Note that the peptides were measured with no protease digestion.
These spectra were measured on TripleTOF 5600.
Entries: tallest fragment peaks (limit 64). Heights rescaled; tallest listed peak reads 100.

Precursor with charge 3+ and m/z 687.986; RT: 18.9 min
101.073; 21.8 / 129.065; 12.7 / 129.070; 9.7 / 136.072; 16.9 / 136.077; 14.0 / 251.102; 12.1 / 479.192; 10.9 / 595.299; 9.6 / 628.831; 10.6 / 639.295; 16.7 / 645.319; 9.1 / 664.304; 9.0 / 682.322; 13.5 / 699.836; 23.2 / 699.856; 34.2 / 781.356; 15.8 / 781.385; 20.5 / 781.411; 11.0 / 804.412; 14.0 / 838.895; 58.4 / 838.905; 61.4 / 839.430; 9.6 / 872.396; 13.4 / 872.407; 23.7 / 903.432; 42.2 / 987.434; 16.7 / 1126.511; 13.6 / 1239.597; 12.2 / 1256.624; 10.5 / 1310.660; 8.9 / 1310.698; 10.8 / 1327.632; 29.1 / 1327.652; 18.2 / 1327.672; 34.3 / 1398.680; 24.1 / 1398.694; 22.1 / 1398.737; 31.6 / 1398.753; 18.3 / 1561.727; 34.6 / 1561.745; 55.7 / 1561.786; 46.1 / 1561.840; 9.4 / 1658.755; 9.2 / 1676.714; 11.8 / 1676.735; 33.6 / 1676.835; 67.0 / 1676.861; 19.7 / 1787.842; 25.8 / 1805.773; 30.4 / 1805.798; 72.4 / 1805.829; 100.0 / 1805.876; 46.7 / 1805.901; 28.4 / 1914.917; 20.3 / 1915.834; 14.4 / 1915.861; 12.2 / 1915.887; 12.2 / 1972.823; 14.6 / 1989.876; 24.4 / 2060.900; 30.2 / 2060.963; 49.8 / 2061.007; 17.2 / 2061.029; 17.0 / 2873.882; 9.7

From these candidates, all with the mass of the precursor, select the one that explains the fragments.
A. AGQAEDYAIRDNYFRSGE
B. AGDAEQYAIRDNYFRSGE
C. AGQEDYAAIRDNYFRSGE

Candidate C. Ion types: b and y; matched: 10 for A, 8 for B and 16 for C.

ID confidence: 99%
Matched peaks: 101.073 = a2; 129.065 = b2; 136.077 = imm(Y); 595.299 = y5; 628.831 = y10^2; 664.304 = y11^2; 682.322 = prec-NH3^3; 699.836 = y12^2; 781.385 = y13^2; 838.895 = y14^2; 872.396 = y7; 903.432 = y15^2; 987.434 = y8; 1126.511 = y9-NH3; 1239.597 = y10-NH3; 1256.624 = y10; 1310.660 = y11-NH3; 1327.632 = y11; 1398.680 = y12; 1561.745 = y13; 1658.755 = y14-H2O; 1676.735 = y14; 1787.842 = y15-H2O; 1805.798 = y15; 1914.917 = b17; 1915.861 = y16-H2O; 1972.823 = y17-H2O